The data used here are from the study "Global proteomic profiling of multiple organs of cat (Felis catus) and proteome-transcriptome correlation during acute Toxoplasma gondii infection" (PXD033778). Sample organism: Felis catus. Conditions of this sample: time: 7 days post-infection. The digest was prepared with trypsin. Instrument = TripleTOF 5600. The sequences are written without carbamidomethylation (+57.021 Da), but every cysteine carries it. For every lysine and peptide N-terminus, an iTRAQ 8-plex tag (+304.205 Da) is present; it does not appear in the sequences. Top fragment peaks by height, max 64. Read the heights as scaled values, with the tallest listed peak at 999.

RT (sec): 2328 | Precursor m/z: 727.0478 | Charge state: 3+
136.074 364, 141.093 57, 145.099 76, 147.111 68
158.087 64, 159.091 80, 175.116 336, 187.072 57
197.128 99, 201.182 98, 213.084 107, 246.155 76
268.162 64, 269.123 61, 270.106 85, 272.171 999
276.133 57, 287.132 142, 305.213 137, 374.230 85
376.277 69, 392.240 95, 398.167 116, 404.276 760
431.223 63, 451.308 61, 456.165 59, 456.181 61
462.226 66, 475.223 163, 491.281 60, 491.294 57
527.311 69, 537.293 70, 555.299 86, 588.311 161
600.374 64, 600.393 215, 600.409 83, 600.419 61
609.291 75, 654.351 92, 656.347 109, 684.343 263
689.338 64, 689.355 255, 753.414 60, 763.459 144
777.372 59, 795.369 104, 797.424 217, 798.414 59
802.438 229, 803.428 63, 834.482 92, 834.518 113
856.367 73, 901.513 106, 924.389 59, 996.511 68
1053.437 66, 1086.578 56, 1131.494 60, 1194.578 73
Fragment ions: 136.074 [imm Y] | 175.116 [y1+] | 272.171 [y2+] | 376.277 [a1+] | 404.276 [b1+] | 431.223 [internal PVYA] | 456.165 [internal PEND] | 600.409 [b3+] | 763.459 [b4+] | 834.518 [b5+] | 856.367 [y7+] | 1131.494 [y9+]
Candidate peptides:
1. VPVYALTFQEPENDPR: secure, 99%
Elemental formula: C92[13C]7H151N24[15N]O30; Calculated monoisotopic mass: 2178.1264 Da; Mass error: -2.2 ppm; Intensity explained: 39%; Cleavages seen: 8 of 15; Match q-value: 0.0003; Source protein: AT-hook containing transcription factor 1 (AHCTF1, A0ABI7WRQ7); Species: Felis catus; Observed mass: 2178.122 Da